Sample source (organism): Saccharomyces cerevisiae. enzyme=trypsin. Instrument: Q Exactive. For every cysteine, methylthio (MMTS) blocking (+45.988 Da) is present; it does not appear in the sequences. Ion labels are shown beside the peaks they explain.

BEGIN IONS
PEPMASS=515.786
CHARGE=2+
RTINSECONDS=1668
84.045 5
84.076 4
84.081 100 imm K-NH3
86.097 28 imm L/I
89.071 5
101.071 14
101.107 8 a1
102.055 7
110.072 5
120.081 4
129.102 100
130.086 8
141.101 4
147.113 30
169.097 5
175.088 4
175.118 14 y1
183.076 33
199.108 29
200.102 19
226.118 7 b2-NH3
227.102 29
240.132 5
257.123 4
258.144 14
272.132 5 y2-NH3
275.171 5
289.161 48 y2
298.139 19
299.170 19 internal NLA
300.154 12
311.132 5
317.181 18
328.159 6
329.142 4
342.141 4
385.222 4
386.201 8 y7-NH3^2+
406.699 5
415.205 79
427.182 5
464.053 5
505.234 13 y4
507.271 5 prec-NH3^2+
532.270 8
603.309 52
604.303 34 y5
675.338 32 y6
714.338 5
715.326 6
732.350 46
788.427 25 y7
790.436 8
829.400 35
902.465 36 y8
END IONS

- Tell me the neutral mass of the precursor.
  1029.557 Da, which is the difference m/z − 1.00728 multiplied by 2.

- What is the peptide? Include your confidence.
  1. KNLAVTDNR | 99%

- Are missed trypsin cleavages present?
  1 skipped, after K1.

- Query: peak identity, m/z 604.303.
  You are looking at y5 at m/z 604.303, which corresponds to the last 5 residues (VTDNR), charge 1+.